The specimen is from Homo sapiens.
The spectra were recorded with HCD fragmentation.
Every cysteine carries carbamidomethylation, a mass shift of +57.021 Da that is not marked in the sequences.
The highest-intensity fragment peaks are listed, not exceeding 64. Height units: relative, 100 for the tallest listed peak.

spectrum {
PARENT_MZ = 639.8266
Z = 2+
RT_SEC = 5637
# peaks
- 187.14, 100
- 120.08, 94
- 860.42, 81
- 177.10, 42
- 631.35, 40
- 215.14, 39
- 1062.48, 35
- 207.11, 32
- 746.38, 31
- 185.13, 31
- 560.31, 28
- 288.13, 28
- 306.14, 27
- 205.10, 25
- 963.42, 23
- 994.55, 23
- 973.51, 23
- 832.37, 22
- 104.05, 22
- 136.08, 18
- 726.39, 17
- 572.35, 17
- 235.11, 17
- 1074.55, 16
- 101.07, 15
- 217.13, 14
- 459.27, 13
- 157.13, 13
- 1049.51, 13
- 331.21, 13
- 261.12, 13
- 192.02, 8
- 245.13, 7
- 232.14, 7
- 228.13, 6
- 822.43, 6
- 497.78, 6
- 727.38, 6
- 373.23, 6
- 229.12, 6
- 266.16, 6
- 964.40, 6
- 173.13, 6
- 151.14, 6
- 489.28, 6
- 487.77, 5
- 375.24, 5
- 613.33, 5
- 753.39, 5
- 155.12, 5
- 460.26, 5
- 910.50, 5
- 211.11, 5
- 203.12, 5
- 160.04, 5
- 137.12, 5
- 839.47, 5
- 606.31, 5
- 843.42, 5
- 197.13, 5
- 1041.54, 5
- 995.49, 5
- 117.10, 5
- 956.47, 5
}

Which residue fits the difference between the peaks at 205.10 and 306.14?
The gap is 101.04, which matches threonine (T), residue mass 101.05.

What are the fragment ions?
489.28 y4, 560.31 y5 +A, 631.35 y6 +A, 746.38 y7 +D, 860.42 y8 +N, 973.51 y9 +L, 1074.55 y10 +T, 205.10 b2 +GF, 306.14 b3 +T, 956.47 y9-NH3, 288.13 b3-H2O, 177.10 a2, 187.14 int. TL-CO, 197.13 int. TL-H2O, 215.14 int. TL, 228.13 int. LN, 120.08 immonium F

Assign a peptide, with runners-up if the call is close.
GFTLNDAANSRL
Probability correct: 0.99

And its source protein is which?
Leucine-rich PPR motif-containing protein, mitochondrial (LRPPRC, P42704), residues 1099 to 1110.

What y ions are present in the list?
y4, y5, y6, y7, y8, y9 and y10.